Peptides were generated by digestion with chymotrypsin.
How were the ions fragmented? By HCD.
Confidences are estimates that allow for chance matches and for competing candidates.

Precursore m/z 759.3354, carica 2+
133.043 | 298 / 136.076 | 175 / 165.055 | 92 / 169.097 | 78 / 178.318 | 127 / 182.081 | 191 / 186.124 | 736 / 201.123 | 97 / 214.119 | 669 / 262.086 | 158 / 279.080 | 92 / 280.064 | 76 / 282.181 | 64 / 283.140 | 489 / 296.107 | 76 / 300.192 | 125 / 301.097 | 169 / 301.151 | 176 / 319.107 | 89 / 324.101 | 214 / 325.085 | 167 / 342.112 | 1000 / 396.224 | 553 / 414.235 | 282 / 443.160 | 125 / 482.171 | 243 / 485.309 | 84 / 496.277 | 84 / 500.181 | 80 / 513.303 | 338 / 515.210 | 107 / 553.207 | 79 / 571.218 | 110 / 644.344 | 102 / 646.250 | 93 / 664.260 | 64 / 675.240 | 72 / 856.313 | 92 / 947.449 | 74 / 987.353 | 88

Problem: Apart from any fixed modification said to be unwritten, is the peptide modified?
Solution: Yes; carbamidomethylation on C13.

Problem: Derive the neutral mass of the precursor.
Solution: 1516.656 Da, obtained as 2 × (m/z − 1.00728).

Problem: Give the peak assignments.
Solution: 182.081 [y1 +Y], 342.112 [y2 +C[Carbamidomethyl]], 443.160 [y3 +T], 500.181 [y4 +G], 571.218 [y5 +A], 214.119 [b2 +NV], 301.151 [b3 +S], 414.235 [b4 +L], 513.303 [b5 +V], 644.344 [b6 +M], 947.449 [b9 +SDT], 324.101 [y2-18], 482.171 [y4-18], 553.207 [y5-18], 856.313 [y8-18], 987.353 [y9-18], 283.140 [b3-18], 396.224 [b4-18], 496.277 [b5-17], 186.124 [a2], 485.309 [a5], 201.123 [internal SL], 262.086 [internal TC[Carbamidomethyl]], 282.181 [internal VSL-18], 300.192 [internal VSL], 301.097 [internal GTC[Carbamidomethyl]-18], 319.107 [internal GTC[Carbamidomethyl]], 133.043 [imm(C(cam))], 136.076 [imm(Y)]

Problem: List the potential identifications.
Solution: NVSLVMSDTAGTC[Carbamidomethyl]Y 99%

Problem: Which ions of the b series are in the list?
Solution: b2, b3, b4, b5, b6 and b9.

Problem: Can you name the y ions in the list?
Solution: y1, y2, y3, y4 and y5.

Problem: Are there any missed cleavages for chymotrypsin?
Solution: 1 left uncut: after L4.

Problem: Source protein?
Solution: Immunoglobulin mu heavy chain (P0DOX6), residues 563 to 576.